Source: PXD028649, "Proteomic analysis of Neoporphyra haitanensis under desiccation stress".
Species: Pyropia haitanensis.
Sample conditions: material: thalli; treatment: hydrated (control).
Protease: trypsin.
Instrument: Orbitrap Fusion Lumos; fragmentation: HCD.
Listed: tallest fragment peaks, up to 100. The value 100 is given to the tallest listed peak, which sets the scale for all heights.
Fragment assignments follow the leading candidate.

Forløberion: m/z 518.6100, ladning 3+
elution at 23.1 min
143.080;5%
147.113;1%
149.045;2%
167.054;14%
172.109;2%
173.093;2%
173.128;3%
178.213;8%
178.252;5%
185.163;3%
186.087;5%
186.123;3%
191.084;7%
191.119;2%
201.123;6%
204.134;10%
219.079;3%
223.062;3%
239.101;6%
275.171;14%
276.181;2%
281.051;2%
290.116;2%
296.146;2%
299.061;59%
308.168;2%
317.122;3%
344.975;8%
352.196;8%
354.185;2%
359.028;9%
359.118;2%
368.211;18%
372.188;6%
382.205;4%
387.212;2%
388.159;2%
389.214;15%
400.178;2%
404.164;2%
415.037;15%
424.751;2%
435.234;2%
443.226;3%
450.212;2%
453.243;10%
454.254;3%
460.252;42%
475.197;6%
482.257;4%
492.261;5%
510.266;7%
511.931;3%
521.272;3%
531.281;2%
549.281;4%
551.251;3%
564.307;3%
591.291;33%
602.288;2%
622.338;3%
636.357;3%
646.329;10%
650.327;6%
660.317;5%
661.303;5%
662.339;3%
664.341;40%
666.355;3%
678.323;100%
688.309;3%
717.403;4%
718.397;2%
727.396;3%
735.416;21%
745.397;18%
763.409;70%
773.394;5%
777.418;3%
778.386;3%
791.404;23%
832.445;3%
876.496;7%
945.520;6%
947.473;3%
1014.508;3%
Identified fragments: y7 678.32; b8 763.41; y5 460.25; b7 664.34; y6 591.29; y8 791.40; a8 735.42; b8-H2O 745.40; y4 389.21; y3 275.17; b4 453.24; b7-H2O 646.33; y2 204.13; b3 352.20; b5 510.27; int SM-CO 191.08; b9 876.50; b10-H2O 945.52; y4-NH3 372.19; int LS 201.12; b5-H2O 492.26; y8-H2O 773.39; y7-NH3 661.30; int AN 186.09; y7-H2O 660.32; b8++ 382.21; b10++ 482.26; y5-NH3 443.23; int LS-CO 173.13; int SM 219.08; y2-H2O 186.12; b4-H2O 435.23; y6++ 296.15; int SMA 290.12; y1 147.11
Interpretation: LTHTGPGVLSMANAGK - near certain
Modified residues: none
Elemental formula: C66H112N20O21S
Monoisotopic mass: 1552.8032 Da
Precursor error: +3.2 ppm
Share of listed intensity explained: 66%
Bond coverage: 12 of 15
Neutral mass: 1552.808 Da
Order taken from the database: L1-H3, P6-G7